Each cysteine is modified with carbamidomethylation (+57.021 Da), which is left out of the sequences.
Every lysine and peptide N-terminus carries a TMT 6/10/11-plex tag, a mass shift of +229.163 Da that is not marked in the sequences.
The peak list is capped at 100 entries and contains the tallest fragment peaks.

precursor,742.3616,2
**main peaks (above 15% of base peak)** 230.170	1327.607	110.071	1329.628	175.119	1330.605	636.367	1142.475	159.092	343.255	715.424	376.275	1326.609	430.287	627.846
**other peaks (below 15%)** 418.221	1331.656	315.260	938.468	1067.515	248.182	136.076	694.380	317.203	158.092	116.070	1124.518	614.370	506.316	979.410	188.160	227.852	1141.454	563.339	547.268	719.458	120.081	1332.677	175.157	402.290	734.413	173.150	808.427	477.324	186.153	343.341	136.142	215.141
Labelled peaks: 230.170 is cleaved tag, 175.119 is y1, 159.092 is immonium W, 343.255 is b1, 418.221 is y3, 315.260 is a1, 136.076 is immonium Y, 694.380 is b4, 158.092 is y1-NH3, 506.316 is b2, 563.339 is b3, 547.268 is y4, 808.427 is b5
What it could be:
  LYGMNEEGWR [99%]
Mods: only the fixed ones
Chemical formula: C63[13C]4H99N16[15N]O19S
Calculated monoisotopic mass: 1482.7128 Da
Share of listed intensity explained: 37%
Backbone bonds with an ion: 8 of 9
Taxon: Homo sapiens

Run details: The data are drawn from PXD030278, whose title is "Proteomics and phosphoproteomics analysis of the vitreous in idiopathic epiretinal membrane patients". Material from Homo sapiens was analysed. The sample: material: vitreous humor. For digestion, trypsin was used. Instrument and fragmentation method: Orbitrap Exploris 480, HCD.